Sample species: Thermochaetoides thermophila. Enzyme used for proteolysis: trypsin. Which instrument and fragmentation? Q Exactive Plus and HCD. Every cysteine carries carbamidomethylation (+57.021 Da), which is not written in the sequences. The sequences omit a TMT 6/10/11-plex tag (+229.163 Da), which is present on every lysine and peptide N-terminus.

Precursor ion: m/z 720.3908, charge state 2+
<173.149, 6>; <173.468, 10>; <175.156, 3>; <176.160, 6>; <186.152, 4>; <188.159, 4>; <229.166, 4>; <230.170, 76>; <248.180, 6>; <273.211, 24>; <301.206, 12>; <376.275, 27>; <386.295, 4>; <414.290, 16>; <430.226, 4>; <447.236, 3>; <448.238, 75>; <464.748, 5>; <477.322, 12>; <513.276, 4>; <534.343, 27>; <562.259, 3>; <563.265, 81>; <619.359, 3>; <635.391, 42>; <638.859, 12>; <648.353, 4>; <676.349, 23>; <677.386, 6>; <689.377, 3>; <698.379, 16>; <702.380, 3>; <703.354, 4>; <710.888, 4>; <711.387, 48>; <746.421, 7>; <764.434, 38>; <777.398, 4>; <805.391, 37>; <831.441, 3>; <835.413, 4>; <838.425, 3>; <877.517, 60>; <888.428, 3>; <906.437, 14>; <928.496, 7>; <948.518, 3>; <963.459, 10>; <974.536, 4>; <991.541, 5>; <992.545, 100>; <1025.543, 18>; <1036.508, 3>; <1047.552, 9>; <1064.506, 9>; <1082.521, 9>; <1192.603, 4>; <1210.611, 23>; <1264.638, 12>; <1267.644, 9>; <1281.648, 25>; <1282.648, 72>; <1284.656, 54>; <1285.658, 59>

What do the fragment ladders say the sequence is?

Precursor (2+) at m/z 720.3908: neutral mass 1438.767 Da.

y-ion ladder, read starting at the C-terminus, from H2O plus a proton (19.018):
y1 376.275: +357.257 = K(+229.16)
y2 477.322: +101.047 = T
y3 534.343: +57.021 = G
y4 635.391: +101.048 = T
y5 764.434: +129.043 = E
y6 877.517: +113.083 = L/I
y7 992.545: +115.028 = D
Final y -> MH+: 447.23 = a gap, perhaps A + M(+15.99), or M + S, after taking off the terminal +229.16

b ions in order from the N-terminus, measured from a proton (1.007):
b 448.238: +447.231 = a gap, perhaps A + M(+15.99), or M + S, after taking off the terminal +229.16
b 563.265: +115.027 = D
b 676.349: +113.084 = L/I
b 805.391: +129.042 = E
b 906.437: +101.046 = T
b 963.459: +57.022 = G
b 1064.506: +101.047 = T
Going from the last b ion to the whole peptide (MH+ minus water): 357.26 = K(+229.16)

What the steps support is [447.231 Da]DLETGTK; they leave the rest open. L is written for L/I.

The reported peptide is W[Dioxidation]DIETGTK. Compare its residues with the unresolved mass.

Gap 447.231 -> [TMT6plex]-W[Dioxidation] (447.232)
Whole peptide: calculated 1438.771 Da, measured 1438.767.

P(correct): 90%
Assignments: y7 992.55 | b2 563.27 | tag ion 230.17 | b1 448.24 | y6 877.52 | precursor-H2O++ 711.39 | y4 635.39 | y5 764.43 | b4 805.39 | y1 376.28 | y3 534.34 | b3 676.35 | b5 906.44 | y2 477.32 | b6 963.46 | b7 1064.51 | y5-H2O 746.42 | y7-H2O 974.54 | a4 777.40 | a3 648.35 | b5-H2O 888.43 | a7 1036.51